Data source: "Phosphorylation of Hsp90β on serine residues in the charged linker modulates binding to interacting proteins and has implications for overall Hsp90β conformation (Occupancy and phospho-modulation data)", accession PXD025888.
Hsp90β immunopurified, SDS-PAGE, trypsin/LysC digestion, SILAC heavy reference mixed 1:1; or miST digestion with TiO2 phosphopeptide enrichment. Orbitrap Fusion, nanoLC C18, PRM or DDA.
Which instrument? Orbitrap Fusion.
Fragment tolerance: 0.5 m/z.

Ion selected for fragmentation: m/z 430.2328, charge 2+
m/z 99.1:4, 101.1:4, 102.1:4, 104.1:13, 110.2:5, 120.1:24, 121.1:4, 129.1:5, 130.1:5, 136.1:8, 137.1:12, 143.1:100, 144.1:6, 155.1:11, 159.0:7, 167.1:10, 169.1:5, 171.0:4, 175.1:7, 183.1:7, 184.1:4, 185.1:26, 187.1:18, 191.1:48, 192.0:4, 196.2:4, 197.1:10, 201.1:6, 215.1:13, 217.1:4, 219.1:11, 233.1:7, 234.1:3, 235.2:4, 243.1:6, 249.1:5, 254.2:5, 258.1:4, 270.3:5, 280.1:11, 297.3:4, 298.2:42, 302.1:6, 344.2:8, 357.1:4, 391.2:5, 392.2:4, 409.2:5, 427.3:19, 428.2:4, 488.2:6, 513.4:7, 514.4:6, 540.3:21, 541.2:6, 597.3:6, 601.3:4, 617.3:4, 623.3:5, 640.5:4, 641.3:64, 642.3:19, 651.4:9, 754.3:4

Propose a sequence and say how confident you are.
{"SMTLEIR[Label:13C(6)15N(4)]": "secure"}

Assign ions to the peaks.
| m/z | ion |
|---|---|
| 185.1 | y1 |
| 298.2 | y2 |
| 427.3 | y3 |
| 540.3 | y4 |
| 641.3 | y5 |
| 219.1 | b2 |
| 167.1 | y1-H2O |
| 280.1 | y2-H2O |
| 623.3 | y5-H2O |
| 754.3 | y6-H2O |
| 201.1 | b2-H2O |
| 302.1 | b3-H2O |
| 191.1 | a2 |
| 104.1 | imm(M) |
| 428.2 | y3+i |
| 541.2 | y4+i |
| 642.3 | y5+i |

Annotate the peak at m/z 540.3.
m/z 540.3 represents y4, namely the last 4 residues (LEIR), charge 1+.

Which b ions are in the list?
b2.

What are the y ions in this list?
y1, y2, y3, y4 and y5.

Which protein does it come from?
Succinate dehydrogenase [ubiquinone] flavoprotein subunit, mitochondrial (SDHA, P31040), residues 346 to 352.